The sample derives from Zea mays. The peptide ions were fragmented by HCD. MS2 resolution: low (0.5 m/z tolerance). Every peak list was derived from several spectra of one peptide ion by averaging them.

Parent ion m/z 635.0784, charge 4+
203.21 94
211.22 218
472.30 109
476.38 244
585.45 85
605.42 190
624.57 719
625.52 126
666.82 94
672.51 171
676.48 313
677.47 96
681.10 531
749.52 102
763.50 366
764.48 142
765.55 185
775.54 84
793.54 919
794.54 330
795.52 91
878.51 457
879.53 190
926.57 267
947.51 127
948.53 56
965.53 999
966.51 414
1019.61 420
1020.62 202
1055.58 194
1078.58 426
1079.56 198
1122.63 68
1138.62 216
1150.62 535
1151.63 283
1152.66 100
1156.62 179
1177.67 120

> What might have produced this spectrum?
GHRIETVPEMPLVISDSAESIEK
Match confidence: almost certain

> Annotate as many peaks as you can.
y4+ at 476.38; y5+ at 605.42; y6+ at 676.48; y7+ at 763.50; y8+ at 878.51; y9+ at 965.53; y10+ at 1078.58; y11+ at 1177.67; b7+ at 793.54; b9+ at 1019.61; b10+ at 1150.62; b11++ at 624.57; b12++ at 681.10; y9-H2O+ at 947.51; b7-H2O+ at 775.54; a7+ at 765.55; y7+ isotope at 764.48; b7+ isotope at 794.54; y8+ isotope at 879.53; y9+ isotope at 966.51; b9+ isotope at 1020.62; y10+ isotope at 1079.56; b10+ isotope at 1151.63

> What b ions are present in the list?
b7, b9, b10, b11 and b12.

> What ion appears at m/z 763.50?
m/z 763.50: y7+, the last 7 residues (SAESIEK), charge 1+.

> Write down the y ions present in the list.
y4, y5, y6, y7, y8, y9, y10 and y11.

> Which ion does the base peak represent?
That's y9+ at m/z 965.53, in other words the last 9 residues (SDSAESIEK), charge 1+.